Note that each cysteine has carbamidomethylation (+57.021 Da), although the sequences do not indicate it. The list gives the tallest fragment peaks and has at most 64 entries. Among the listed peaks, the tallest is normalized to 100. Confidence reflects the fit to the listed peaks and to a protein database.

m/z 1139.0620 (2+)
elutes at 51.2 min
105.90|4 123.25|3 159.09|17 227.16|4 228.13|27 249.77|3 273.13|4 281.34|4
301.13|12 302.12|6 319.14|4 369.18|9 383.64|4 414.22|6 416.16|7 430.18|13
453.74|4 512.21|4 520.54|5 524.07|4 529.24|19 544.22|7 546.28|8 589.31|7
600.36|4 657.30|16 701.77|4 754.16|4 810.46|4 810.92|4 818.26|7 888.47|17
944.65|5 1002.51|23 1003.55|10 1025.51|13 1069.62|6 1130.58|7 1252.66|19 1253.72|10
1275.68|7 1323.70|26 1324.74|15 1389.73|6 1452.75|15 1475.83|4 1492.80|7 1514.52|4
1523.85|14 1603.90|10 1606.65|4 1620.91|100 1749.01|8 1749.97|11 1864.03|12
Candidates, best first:
#1 INWDQPAEAIHNWIRGNDK (confidence 99%)
Mods: none
Explained intensity: 38%
Backbone bonds with an ion: 10 of 18
Protein match: Cytosolic 10-formyltetrahydrofolate dehydrogenase (ALDH1L1, O75891)
Location: 211-229
Species: Homo sapiens
Order not shown by the fragments: I1-N2, P6-A7, I10-H11, W13-I14, R15-K19
Explained peaks: 589.31 -> y5 | 888.47 -> y7 | 1002.51 -> y8 | 1252.66 -> y10 | 1323.70 -> y11 | 1452.75 -> y12 | 810.92 -> y14^2+ | 1025.51 -> y17^2+ | 228.13 -> b2 | 414.22 -> b3 | 529.24 -> b4 | 657.30 -> b5 | 512.21 -> b4-NH3 | 416.16 -> int(NWD) | 159.09 -> imm(W)

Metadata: The origin of the sample is Homo sapiens. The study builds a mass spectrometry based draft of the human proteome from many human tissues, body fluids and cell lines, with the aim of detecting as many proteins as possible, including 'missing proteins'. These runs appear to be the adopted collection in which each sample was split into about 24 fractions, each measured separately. Enzyme: trypsin. How were the ions fragmented? By HCD.